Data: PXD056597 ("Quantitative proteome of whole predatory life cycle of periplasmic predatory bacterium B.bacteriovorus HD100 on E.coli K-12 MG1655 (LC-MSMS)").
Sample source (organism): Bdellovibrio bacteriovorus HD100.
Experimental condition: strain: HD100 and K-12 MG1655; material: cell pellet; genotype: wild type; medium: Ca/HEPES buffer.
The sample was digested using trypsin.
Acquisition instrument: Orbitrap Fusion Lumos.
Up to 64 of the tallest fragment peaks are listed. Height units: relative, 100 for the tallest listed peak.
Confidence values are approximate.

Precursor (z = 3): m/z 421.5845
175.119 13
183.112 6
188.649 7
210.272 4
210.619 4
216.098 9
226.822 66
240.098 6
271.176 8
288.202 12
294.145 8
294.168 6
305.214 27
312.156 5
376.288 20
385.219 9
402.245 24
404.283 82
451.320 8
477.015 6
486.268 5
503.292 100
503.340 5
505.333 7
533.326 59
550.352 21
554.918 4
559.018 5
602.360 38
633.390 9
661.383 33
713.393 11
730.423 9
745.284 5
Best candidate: [+304.2071]-VEQVTNLR
Match probability: 0.99
Modifications: a TMTpro tag on the N-terminus | Formula: C48[13C]7H96N14[15N]2O17 | Theoretical neutral mass: 1261.7315 Da | Mass error: +0.1 ppm | Share of listed intensity explained: 74% | Bonds covered: 7 of 7 | Protein match: Large ribosomal subunit protein uL10 (rplJ, Q6MJ05) | Taxon: Bdellovibrio bacteriovorus | Residues the ladder does not order: none
Ions assigned:
175.119 13 y1
183.112 6 none
188.649 7 none
210.272 4 none
210.619 4 none
216.098 9 TN internal
226.822 66 none
240.098 6 none
271.176 8 y2-NH3
288.202 12 y2
294.145 8 none
294.168 6 none
305.214 27 whole tag
312.156 5 none
376.288 20 a1
385.219 9 y3-NH3
402.245 24 y3
404.283 82 b1
451.320 8 none
477.015 6 none
486.268 5 y4-NH3
503.292 100 y4
503.340 5 none
505.333 7 a2
533.326 59 b2
550.352 21 none
554.918 4 none
559.018 5 none
602.360 38 y5
633.390 9 a3
661.383 33 b3
713.393 11 y6-NH3
730.423 9 y6
745.284 5 none